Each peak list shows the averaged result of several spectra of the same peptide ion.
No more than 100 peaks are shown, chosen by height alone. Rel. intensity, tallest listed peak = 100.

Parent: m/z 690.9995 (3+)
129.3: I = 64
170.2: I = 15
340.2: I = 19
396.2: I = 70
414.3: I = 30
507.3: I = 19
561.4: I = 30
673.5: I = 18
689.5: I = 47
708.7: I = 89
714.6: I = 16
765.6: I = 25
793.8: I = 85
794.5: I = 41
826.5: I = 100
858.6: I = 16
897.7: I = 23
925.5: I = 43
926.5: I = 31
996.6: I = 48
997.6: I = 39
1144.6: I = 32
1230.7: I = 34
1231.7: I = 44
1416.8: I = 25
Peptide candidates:
#1 EINGAGIN[+0.9840]ASFAVHQDVDGR: 0.80
#2 EINGAGINASFAVHQ[+0.9840]DVDGR: 0.10
Positional isomers that this scan does not fully resolve.
Marked peaks, taking the likeliest candidate: 826.5: y7+; 708.7: y13++; 793.8: y15++; 396.2: b4-H2O+; 996.6: y9+; 925.5: y8+; 997.6: y9+ 13C; 1230.7: y11+; 926.5: y8+ 13C; 414.3: b4+; 561.4: y5+; 1416.8: y13+; 765.6: y14++; 340.2: b3-NH3+; 170.2: b3-H2O++

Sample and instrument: Source species: Zea mays. Fragmentation used: HCD. Fragment m/z values are accurate only to about 0.5.